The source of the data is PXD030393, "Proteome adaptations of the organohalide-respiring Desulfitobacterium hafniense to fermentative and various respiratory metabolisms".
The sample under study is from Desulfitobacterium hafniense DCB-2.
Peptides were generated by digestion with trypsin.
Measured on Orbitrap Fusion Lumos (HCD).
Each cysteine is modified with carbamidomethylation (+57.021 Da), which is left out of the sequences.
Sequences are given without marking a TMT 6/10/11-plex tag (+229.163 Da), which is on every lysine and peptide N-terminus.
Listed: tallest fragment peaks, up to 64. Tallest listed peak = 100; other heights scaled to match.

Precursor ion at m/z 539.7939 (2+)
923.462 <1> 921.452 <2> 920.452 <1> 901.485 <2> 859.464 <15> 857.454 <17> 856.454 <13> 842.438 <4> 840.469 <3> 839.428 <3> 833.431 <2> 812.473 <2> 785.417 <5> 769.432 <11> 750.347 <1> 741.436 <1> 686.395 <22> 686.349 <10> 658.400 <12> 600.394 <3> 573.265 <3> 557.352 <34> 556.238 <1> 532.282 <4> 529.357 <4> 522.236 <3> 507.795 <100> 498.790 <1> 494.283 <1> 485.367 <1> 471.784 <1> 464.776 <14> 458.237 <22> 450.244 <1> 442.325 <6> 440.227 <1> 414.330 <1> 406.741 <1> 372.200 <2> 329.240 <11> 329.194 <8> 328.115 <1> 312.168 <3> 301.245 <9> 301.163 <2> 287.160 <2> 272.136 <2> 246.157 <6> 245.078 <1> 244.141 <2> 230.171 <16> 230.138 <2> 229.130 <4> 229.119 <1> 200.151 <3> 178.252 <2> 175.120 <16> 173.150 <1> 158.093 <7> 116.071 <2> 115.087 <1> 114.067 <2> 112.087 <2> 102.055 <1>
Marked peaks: 175.120 = y1+ +R, 246.157 = y2+ +A, 522.236 = y4+ +EM(ox), 750.347 = y6+ +LD, 329.240 = b1+ +V, 442.325 = b2+ +L, 557.352 = b3+ +D, 686.395 = b4+ +E, 833.431 = b5+ +M(ox), 158.093 = y1-NH3+, 229.130 = y2-NH3+, 329.194 = y3-CH4SO+, 458.237 = y4-CH4SO+, 573.265 = y5-CH4SO+, 686.349 = y6-CH4SO+, 769.432 = b5-CH4SO+, 840.469 = b6-CH4SO+, 301.245 = a1+, 414.330 = a2+, 529.357 = a3+, 658.400 = a4+, 507.795 = prec-CH4SO++, 102.055 = Imm-E, 112.087 = Imm-R-NH3, 230.171 = cleaved tag
Proposed peptide: VLDEM(ox)AR (very high)
Molecular formula: C42[13C]4H80N11[15N]O15S
Error: +3.8 ppm
Intensity explained: 71%
Cleavages seen: 6 of 6
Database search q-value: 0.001
Protein match: Twitching motility protein (Dhaf_3527, B8FQ84)
Location: 46-52
Species: Desulfitobacterium hafniense
Precursor neutral mass: 1077.573 Da
Peptide ends: one end was not made by the enzyme
Residues whose order the peaks leave open: none